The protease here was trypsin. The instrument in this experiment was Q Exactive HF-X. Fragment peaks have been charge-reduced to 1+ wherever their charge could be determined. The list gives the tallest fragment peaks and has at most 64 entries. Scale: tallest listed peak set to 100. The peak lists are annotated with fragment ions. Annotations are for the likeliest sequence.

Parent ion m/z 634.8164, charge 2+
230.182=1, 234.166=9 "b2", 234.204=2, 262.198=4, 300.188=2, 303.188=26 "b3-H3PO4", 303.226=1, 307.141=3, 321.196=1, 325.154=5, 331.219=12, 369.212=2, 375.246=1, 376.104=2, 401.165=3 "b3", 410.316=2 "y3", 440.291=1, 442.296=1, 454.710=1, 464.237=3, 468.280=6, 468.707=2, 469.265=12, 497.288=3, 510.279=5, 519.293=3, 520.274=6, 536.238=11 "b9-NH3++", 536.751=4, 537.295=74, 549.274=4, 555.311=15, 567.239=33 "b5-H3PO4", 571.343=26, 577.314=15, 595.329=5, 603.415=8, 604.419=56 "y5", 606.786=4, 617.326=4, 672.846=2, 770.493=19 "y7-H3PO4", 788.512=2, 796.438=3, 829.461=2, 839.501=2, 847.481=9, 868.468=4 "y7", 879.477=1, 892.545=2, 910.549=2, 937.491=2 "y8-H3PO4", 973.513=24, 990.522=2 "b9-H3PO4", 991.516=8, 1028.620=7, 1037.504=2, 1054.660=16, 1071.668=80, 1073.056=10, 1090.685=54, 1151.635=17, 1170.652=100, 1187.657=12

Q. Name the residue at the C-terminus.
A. Arginine, symbol R.

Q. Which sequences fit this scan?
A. R(+6.02)AS(+79.97)PS(+79.97)PPPK(+4.03)R(+6.02) (0.99)

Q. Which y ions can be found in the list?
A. y3, y5 and y7.

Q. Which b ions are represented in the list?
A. b2 and b3.

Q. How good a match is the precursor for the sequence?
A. Calculated m/z: 634.8163; error: +0.2 ppm.